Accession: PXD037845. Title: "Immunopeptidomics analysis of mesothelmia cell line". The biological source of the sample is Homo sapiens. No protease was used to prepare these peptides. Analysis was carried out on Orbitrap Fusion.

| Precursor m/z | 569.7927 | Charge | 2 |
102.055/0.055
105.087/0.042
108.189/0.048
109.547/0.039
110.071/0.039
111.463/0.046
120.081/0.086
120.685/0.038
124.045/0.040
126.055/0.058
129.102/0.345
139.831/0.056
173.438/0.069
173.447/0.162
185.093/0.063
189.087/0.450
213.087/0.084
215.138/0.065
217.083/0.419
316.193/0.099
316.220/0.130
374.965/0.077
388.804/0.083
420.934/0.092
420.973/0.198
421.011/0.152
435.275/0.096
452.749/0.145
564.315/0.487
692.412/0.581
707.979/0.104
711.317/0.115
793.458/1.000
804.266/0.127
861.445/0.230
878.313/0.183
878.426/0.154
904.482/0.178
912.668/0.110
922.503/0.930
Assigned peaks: y_6 = 793.458; y_7 = 922.503; y_5 = 692.412; y_4 = 564.315; a_2 = 189.087; b_2 = 217.083; y_7-H2O(2+) = 452.749; y_3 = 435.275; Imm-F = 120.081; Imm-E = 102.055
Plausible peptides: {"SEETKERLF": "secure"}
PTMs: none; Monoisotopic mass: 1137.5666 Da; Precursor mass error: +3.7 ppm; Intensity explained: 57%; Neutral mass: 1137.571 Da; Residues whose order the peaks leave open: S1-E2, R7-F9